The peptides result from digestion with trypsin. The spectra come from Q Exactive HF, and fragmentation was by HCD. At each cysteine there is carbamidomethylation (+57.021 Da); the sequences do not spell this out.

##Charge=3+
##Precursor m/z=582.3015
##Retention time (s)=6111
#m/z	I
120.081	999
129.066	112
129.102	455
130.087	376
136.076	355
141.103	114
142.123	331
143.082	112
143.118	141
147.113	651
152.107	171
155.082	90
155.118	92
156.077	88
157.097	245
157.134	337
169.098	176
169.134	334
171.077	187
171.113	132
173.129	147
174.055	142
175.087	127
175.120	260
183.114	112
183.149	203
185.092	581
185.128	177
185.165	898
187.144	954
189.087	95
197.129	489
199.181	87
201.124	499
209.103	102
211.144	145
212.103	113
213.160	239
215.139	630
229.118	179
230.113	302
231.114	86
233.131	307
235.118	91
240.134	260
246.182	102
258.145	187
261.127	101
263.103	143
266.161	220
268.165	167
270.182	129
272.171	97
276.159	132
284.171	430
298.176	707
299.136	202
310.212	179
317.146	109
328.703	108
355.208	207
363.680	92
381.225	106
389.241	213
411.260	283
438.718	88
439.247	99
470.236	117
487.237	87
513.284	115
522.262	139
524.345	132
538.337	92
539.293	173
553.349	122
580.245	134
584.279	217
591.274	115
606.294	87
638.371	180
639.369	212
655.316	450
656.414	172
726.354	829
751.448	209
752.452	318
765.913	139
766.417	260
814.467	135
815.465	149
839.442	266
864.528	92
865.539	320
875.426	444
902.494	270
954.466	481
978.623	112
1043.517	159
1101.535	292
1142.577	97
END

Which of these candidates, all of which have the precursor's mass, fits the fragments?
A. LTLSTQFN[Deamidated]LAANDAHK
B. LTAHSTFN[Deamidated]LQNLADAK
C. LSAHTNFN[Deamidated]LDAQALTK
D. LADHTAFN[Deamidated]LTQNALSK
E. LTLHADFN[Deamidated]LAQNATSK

Candidate A, LTLSTQFN[Deamidated]LAANDAHK.

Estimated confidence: 99%
Annotated peaks:
147.113: y1 +K
284.171: y2 +H
355.208: y3 +A
470.236: y4 +D
584.279: y5 +N
655.316: y6 +A
726.354: y7 +A
363.680: y7 2+
839.442: y8 +L
954.466: y9 +N[Deamidated]
1101.535: y10 +F
215.139: b2 +LT
129.102: y1-H2O
130.087: y1-NH3
266.161: y2-H2O
606.294: y11-H2O 2+
197.129: b2-H2O
310.212: b3-H2O
187.144: a2
299.136: internal STQ-H2O
317.146: internal STQ
120.081: imm(F)